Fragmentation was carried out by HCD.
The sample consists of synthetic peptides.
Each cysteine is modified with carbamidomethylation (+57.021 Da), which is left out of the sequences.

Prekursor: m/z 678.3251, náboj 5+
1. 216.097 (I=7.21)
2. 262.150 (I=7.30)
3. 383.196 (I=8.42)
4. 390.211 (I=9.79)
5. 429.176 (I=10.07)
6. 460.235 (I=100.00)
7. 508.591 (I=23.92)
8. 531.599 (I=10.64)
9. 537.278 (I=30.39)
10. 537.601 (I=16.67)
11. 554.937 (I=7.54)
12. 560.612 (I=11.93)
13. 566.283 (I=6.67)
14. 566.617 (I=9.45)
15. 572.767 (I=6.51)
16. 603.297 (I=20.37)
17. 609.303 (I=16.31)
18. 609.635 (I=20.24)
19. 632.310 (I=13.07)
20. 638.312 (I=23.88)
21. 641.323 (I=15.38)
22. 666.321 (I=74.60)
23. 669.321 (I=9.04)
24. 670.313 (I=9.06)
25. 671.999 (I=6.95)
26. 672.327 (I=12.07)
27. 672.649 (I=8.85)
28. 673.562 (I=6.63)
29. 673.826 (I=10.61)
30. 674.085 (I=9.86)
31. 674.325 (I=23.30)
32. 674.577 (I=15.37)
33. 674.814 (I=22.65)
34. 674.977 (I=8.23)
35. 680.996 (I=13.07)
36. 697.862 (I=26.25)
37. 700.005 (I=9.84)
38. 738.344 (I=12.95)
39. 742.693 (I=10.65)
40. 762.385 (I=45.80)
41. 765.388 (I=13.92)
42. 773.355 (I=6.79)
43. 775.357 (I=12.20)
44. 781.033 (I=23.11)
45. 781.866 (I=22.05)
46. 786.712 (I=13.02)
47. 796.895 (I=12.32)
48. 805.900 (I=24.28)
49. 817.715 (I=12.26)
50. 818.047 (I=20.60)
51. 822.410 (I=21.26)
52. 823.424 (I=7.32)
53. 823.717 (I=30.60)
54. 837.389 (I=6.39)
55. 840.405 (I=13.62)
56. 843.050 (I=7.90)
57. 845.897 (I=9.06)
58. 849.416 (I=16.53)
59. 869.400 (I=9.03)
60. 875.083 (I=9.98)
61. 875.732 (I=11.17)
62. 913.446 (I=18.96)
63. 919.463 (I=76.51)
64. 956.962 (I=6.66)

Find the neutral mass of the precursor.
It is 3386.589 Da, since (m/z − 1.00728) × 5 gives that value.

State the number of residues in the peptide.
It contains 30 residues.

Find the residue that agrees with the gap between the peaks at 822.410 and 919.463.
The residue matching the gap of 97.053 is proline (P), residue mass 97.053.

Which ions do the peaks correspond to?
262.150 y(2), 390.211 y(3), 537.278 y(4), 666.321 y(5), 765.388 y(6), 383.196 y(6)²⁺, 822.410 y(7), 919.463 y(8), 460.235 y(8)²⁺, 674.325 y(12)²⁺, 738.344 y(13)²⁺, 781.866 y(14)²⁺, 845.897 y(15)²⁺, 641.323 b(11)²⁺, 697.862 b(12)²⁺, 762.385 b(13)²⁺, 508.591 b(13)³⁺, 805.900 b(14)²⁺, 537.601 b(14)³⁺, 849.416 b(15)²⁺, 566.617 b(15)³⁺, 913.446 b(16)²⁺, 609.303 b(16)³⁺, 956.962 b(17)²⁺, 638.312 b(17)³⁺, 680.996 b(18)³⁺, 700.005 b(19)³⁺, 742.693 b(20)³⁺, 781.033 b(21)³⁺, 823.717 b(22)³⁺, 875.083 b(24)³⁺, 572.767 y(10)-H2O²⁺, 773.355 y(14)-NH3²⁺, 837.389 y(15)-NH3²⁺, 632.310 b(11)-H2O²⁺, 796.895 b(14)-H2O²⁺, 840.405 b(15)-H2O²⁺, 216.097 int(SQ), 429.176 int(QGQD), 609.635 b(16)³⁺ 13C

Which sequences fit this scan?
{"HGFQKRPEAETLESSQSQGQDQPGVEFQSR": 0.99}

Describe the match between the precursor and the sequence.
Error +0.5 ppm vs. calculated m/z 678.3248.

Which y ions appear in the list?
y2, y3, y4, y5, y6, y7, y8, y12, y13, y14 and y15.

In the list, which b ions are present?
b11, b12, b13, b14, b15, b16, b17, b18, b19, b20, b21, b22 and b24.

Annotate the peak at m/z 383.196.
At m/z 383.196 the ion is y(6)²⁺, which denotes the last 6 residues (VEFQSR), charge 2+.